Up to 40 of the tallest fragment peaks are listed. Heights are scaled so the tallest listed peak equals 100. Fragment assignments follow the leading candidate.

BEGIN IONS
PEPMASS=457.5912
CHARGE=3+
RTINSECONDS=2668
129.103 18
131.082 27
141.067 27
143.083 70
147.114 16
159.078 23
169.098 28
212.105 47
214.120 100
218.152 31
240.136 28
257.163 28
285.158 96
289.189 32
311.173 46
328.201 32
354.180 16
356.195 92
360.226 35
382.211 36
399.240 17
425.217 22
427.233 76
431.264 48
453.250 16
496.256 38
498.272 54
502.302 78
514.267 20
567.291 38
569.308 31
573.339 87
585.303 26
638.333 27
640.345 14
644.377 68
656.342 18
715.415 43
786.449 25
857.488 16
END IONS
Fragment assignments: 644.377 y5, 715.415 y6, 786.449 y7, 857.488 y8, 514.267 b5, 585.303 b6, 656.342 b7, 425.217 b4-H2O, 496.256 b5-H2O, 567.291 b6-H2O, 638.333 b7-H2O
Rank 1: [Acetyl]-MAVVAAAAGWLLR (0.65)
Measured neutral mass: 1369.752 Da

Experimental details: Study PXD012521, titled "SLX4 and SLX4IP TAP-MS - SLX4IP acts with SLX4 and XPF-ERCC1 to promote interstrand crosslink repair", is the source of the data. The sample is from Homo sapiens. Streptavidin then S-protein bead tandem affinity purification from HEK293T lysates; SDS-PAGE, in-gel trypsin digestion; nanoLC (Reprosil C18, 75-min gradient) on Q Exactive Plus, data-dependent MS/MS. Sample conditions: strain: HEK293T; material: cells; genotype: stable expression of C-terminal SFB-tagged SLX4IP; treatment: untreated; extract: tandem affinity purification (streptavidin and S-protein beads). Proteins were cut into peptides with trypsin. Precursors were fragmented using HCD.